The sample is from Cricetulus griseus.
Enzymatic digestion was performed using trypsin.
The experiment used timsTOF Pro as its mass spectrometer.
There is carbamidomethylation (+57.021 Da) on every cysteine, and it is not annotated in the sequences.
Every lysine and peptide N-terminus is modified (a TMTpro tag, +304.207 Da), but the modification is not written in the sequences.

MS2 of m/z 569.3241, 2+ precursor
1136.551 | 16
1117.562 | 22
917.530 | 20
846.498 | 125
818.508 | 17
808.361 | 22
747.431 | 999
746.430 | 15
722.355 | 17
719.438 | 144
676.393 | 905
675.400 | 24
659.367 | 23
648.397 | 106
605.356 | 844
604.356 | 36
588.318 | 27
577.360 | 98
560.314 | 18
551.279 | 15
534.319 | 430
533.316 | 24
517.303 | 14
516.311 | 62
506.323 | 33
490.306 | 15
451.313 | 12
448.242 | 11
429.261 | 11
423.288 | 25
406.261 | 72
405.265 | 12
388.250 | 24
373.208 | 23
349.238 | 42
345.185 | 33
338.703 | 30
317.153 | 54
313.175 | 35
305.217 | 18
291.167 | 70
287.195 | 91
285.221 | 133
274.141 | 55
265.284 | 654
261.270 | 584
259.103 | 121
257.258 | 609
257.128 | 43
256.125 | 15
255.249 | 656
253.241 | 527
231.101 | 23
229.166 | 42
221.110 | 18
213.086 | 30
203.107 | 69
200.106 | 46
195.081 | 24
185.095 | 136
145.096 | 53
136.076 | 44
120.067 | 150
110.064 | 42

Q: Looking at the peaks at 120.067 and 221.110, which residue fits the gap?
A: Difference 101.043, in line with threonine (T) (residue mass 101.048).

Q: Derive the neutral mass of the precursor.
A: With 1.00728 as the proton mass, (m/z − 1.00728) × 2 = 1136.634 Da.

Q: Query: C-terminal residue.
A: T, that is, threonine.

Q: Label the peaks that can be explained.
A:
| m/z | ion |
|---|---|
| 747.431 | b5 |
| 676.393 | b4 |
| 605.356 | b3 |
| 534.319 | b2 |
| 120.067 | y1 |
| 719.438 | a5 |
| 846.498 | b6 |
| 648.397 | a4 |
| 577.360 | a3 |
| 406.261 | b1 |
| 516.311 | b2-H2O |
| 274.141 | y3-H2O |
| 506.323 | a2 |
| 659.367 | b4-NH3 |
| 373.208 | y4-H2O |
| 917.530 | b7 |
| 221.110 | y2 |
| 560.314 | precursor-H2O^2 |
| 818.508 | a6 |

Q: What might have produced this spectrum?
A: TQAAAVATT (0.99)

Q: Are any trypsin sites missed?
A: No, none.